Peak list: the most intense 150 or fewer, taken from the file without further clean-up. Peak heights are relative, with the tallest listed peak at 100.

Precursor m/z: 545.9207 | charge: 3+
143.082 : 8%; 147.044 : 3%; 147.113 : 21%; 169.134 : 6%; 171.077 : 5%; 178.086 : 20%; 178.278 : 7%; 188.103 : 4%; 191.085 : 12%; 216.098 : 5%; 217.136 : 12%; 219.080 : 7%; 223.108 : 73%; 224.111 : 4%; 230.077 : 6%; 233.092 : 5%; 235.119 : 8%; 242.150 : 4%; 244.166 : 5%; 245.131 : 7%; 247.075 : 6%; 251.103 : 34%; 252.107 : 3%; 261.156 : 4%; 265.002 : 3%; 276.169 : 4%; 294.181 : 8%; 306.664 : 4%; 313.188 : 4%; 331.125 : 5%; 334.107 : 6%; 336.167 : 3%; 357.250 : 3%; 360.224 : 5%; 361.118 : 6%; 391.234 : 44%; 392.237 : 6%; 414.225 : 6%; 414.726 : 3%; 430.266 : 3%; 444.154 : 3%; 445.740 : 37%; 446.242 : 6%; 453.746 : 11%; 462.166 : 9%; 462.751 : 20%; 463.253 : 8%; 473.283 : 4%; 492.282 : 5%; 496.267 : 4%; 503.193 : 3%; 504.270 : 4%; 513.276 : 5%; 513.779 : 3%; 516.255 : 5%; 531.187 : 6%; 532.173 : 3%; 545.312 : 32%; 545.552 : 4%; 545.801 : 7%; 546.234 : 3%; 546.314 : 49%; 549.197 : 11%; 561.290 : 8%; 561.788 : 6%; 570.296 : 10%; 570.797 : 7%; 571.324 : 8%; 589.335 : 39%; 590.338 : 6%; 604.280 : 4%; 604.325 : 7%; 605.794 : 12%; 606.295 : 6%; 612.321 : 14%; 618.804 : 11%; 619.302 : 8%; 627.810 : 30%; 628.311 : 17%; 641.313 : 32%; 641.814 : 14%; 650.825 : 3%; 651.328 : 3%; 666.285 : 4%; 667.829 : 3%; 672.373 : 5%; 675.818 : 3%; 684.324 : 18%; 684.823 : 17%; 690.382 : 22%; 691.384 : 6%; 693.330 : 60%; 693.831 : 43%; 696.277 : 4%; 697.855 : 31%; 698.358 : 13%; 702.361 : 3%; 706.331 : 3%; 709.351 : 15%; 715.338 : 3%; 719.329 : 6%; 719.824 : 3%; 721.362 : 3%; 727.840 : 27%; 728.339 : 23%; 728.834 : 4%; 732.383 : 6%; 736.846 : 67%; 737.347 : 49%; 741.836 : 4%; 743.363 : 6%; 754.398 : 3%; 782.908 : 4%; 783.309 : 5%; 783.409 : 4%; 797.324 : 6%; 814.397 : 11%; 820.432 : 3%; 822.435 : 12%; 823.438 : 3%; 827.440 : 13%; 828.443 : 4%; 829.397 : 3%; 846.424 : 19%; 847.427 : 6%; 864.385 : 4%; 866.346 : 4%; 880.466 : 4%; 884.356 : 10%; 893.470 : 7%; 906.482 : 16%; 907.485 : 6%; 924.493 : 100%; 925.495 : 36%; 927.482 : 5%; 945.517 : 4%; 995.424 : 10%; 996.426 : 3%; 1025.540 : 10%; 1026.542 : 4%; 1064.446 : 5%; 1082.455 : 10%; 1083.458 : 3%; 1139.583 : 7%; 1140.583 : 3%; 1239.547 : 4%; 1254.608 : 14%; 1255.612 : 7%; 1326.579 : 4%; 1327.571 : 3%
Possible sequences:
1. YSMDNTPHTPTPFK (prob. 99%)
Elemental formula: C73H106N18O23S
Calculated mass: 1634.7399 Da
Error: +0.2 ppm
Order not shown by the fragments: none
Interpreted peaks: 147.113 y1, 188.103 int NT-CO, 191.085 int SM-CO, 216.098 int NT, 217.136 int PF-CO, 219.080 int SM, 223.108 a2, 224.111 a2 isotope, 230.077 int DN, 233.092 b2-H2O, 235.119 int PH, 245.131 int PF, 247.075 int MD, 251.103 b2, 252.107 b2 isotope, 276.169 y2-H2O, 294.181 y2, 331.125 int DNT, 334.107 int SMD, 336.167 int TPH, 361.118 int MDN, 391.234 y3, 392.237 y3 isotope, 414.225 y7(2+), 414.726 y7(2+) isotope, 453.746 y8-H2O(2+), 462.166 int MDNT, 462.751 y8(2+), 463.253 y8(2+) isotope, 492.282 y4, 504.270 y9-H2O(2+), 513.276 y9(2+), 513.779 y9(2+) isotope, 561.290 y10-H2O(2+), 561.788 y10-H2O(2+) isotope, 570.296 y10(2+), 570.797 y10(2+) isotope, 571.324 y5-H2O, 589.335 y5, 590.338 y5 isotope, 618.804 y11-H2O(2+), 619.302 y11-H2O(2+) isotope, 627.810 y11(2+), 628.311 y11(2+) isotope, 672.373 y6-H2O, 684.324 y12-H2O(2+), 684.823 y12-H2O(2+) isotope, 690.382 y6, 691.384 y6 isotope, 693.330 y12(2+), 693.831 y12(2+) isotope, 727.840 y13-H2O(2+), 728.339 y13-H2O(2+) isotope, 728.834 y13-H2O(2+) 2nd isotope, 736.846 y13(2+), 737.347 y13(2+) isotope, 827.440 y7, 828.443 y7 isotope, 906.482 y8-H2O, 907.485 y8-H2O isotope, 924.493 y8, 925.495 y8 isotope, 1025.540 y9, 1026.542 y9 isotope, 1139.583 y10, 1140.583 y10 isotope, 1254.608 y11, 1255.612 y11 isotope
Looks chimeric with: IQDHQVVINC(+57.02)AIPK/3 at m/z 545.63, with 242.150 b2, 244.166 y2, 357.250 y3, 702.361 y6, 721.362 b6, 820.432 b7

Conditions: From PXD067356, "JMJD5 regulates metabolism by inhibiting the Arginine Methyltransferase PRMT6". Organisms in this study: Homo sapiens and Mus musculus. Recorded for this sample: genotype: JMJD5 catalytically dead mutant. Protease for the digest: trypsin. Precursors were fragmented using HCD; instrument: Orbitrap Fusion Lumos.